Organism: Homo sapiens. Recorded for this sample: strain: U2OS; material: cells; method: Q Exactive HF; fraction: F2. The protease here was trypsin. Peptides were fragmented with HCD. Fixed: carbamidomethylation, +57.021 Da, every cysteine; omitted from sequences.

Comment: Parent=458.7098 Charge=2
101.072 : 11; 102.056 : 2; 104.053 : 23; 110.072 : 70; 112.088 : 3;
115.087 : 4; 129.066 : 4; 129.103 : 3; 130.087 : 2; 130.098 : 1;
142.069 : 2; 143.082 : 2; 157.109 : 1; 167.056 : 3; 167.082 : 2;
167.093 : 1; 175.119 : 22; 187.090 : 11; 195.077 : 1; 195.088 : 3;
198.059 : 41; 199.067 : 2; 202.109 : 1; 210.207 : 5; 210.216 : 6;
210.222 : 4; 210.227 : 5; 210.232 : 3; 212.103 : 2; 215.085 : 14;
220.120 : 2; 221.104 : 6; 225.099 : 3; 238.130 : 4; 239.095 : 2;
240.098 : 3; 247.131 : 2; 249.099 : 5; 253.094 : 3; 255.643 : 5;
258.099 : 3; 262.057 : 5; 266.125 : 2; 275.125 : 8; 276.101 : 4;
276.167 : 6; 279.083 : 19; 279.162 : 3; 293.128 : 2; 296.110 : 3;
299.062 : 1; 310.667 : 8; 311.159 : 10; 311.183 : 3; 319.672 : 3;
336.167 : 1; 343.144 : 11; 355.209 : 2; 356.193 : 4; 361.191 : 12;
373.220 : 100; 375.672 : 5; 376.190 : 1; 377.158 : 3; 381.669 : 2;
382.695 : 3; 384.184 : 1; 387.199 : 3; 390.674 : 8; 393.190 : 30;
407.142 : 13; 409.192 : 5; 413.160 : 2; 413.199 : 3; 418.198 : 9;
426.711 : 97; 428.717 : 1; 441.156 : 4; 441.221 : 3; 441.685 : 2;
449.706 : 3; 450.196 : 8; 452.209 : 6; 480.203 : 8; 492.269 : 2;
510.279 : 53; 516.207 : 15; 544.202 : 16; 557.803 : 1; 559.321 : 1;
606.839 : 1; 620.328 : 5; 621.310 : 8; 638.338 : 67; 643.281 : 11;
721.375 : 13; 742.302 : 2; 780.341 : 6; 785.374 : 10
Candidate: MM[Oxidation]QHPTR
ID confidence: 0.99
Mods: oxidation on M2; Share of listed intensity explained: 74%; Neutral mass: 915.405 Da
Labelled peaks:
373.220  y3
426.711  prec-64^2
110.072  imm(H)
638.338  y5
510.279  y4
393.190  y6^2
104.053  imm(M)
175.119  y1
279.083  b2
544.202  b4
516.207  a4
215.085  b2-64
721.375  y6-64
407.142  b3
361.191  y6-64^2
343.144  b3-64
101.072  imm(Q)
311.159  y5-17^2
785.374  y6
621.310  y5-17
310.667  y5-18^2
480.203  b4-64
450.196  prec-17^2
276.167  y2
620.328  y5-18
255.643  y4^2
356.193  y3-17
238.130  internal-QH-28
276.101  internal-M[Oxidation]Q
319.672  y5^2
449.706  prec-18^2
112.088  imm(R-17)
413.160  internal-M[Oxidation]QH
742.302  b6
492.269  y4-18
247.131  y4-17^2
266.125  internal-QH
355.209  y3-18
336.167  internal-HPT
384.184  y6-18^2
157.109  y1-18